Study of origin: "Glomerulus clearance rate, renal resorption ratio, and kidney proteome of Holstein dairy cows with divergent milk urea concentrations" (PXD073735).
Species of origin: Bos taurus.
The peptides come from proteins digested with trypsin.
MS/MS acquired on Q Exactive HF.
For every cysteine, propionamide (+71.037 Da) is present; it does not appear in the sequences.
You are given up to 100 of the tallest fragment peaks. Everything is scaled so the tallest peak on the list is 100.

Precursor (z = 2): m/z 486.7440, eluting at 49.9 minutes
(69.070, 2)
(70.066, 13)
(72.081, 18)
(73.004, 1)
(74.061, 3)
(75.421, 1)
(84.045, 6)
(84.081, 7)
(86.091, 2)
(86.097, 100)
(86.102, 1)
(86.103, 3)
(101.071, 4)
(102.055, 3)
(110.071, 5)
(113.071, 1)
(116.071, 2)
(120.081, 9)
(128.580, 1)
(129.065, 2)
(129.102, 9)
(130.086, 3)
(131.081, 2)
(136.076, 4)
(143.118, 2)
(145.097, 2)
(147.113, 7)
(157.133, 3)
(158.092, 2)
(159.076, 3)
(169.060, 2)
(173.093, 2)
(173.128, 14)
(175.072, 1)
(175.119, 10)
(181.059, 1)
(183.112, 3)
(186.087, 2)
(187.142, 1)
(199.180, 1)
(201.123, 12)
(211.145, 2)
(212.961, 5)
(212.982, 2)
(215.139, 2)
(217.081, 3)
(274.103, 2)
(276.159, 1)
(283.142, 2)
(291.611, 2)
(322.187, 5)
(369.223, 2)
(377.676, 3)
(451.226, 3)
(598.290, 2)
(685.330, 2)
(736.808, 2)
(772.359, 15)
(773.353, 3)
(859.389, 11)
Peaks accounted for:
175.12  y1+ +R
322.19  y2+ +F
451.23  y3+ +E
598.29  y4+ +F
685.33  y5+ +S
772.36  y6+ +S
859.39  y7+ +S
201.12  b2+ +IS
158.09  y1-NH3+
377.68  y6-H2O++
183.11  b2-H2O+
173.13  a2+
175.07  internal SS
84.05  immonium E-H2O
86.10  immonium L/I
102.06  immonium E
120.08  immonium F
Suggested sequence: ISSSFEFR
Conf.: 99%
Other contenders: none
Molecular formula: C44H65N11O14
Monoisotopic mass: 971.4712 Da
Share of listed intensity explained: 60%
Bond coverage: 7 of 7
Measured neutral mass: 971.473 Da